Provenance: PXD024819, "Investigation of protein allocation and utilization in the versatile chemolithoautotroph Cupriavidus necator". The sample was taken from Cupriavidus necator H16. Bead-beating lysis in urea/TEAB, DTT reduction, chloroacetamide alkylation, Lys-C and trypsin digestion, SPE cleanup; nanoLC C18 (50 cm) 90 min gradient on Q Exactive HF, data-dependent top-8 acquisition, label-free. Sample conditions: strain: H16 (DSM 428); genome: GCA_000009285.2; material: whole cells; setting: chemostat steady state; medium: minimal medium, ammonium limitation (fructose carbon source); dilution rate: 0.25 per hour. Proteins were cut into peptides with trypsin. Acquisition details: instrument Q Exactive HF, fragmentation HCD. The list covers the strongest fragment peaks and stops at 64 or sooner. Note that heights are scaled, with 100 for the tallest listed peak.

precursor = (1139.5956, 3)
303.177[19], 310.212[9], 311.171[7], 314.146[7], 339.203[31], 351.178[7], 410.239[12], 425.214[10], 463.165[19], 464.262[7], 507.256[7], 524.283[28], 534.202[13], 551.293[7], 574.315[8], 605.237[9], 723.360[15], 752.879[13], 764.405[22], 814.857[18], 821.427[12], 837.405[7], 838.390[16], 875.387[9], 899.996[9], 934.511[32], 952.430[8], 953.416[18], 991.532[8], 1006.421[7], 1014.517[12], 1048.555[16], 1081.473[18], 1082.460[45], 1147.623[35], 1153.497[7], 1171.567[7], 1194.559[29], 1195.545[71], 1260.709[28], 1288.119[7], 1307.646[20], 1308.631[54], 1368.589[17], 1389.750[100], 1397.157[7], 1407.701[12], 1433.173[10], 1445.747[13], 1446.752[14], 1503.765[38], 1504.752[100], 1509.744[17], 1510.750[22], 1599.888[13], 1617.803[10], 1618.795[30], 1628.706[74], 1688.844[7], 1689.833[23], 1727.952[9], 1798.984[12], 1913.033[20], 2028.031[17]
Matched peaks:
* 303.177 = y(3)
* 723.360 = y(6)
* 838.390 = y(7)
* 953.416 = y(8)
* 1082.460 = y(9)
* 1195.545 = y(10)
* 1308.631 = y(11)
* 1407.701 = y(12)
* 1504.752 = y(13)
* 752.879 = y(13)^2
* 1618.795 = y(14)
* 1689.833 = y(15)
* 2028.031 = y(18)
* 1014.517 = y(18)^2
* 351.178 = b(3)
* 464.262 = b(4)
* 551.293 = b(5)
* 764.405 = b(8)
* 821.427 = b(9)
* 934.511 = b(10)
* 991.532 = b(11)
* 1048.555 = b(12)
* 1147.623 = b(13)
* 574.315 = b(13)^2
* 1260.709 = b(14)
* 1389.750 = b(15)
* 1599.888 = b(17)
* 1727.952 = b(18)
* 1798.984 = b(19)
* 899.996 = b(19)^2
* 1913.033 = b(20)
* 310.212 = int PVI
* 311.171 = int NPV
* 314.146 = int QAN
* 339.203 = int PLQ
* 410.239 = int PLQA
* 524.283 = int PLQAN
Interpretation: NVHLSGGVGIGGVLEPLQANPVIIEDN[Deamidated]C[Carbamidomethyl]FIGAR, probability 0.98
Matched intensity: 68%
Bonds covered: 23 of 32
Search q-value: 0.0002
Protein match: 2,3,4,5-tetrahydropyridine-2,6-dicarboxylate N-succinyltransferase (dapD, Q0KA05)
Organism: Cupriavidus necator
Precursor neutral mass: 3415.765 Da